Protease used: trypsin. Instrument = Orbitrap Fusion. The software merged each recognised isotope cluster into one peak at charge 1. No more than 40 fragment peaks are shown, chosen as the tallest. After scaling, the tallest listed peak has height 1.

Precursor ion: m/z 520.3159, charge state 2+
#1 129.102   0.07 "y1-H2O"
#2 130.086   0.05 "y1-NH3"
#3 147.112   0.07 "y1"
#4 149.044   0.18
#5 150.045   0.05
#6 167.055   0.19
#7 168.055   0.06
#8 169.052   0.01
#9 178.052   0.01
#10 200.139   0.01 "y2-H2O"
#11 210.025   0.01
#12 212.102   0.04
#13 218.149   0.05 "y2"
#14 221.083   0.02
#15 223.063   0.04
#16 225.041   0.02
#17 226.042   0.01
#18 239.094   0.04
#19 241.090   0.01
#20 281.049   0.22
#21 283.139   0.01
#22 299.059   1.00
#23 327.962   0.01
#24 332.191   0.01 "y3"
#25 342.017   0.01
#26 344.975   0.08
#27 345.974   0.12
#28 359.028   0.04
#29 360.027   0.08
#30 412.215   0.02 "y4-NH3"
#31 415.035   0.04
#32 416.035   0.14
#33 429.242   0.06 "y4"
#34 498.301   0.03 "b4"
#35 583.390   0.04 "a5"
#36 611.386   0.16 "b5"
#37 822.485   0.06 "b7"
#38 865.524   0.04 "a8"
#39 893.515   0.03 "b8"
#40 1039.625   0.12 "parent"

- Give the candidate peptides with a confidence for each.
  IREVIPNAK
Certainty: firm, 99%

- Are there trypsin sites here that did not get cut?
  missed=1; after R2.

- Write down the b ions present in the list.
  b4, b5, b7 and b8.

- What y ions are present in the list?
  y1, y2, y3 and y4.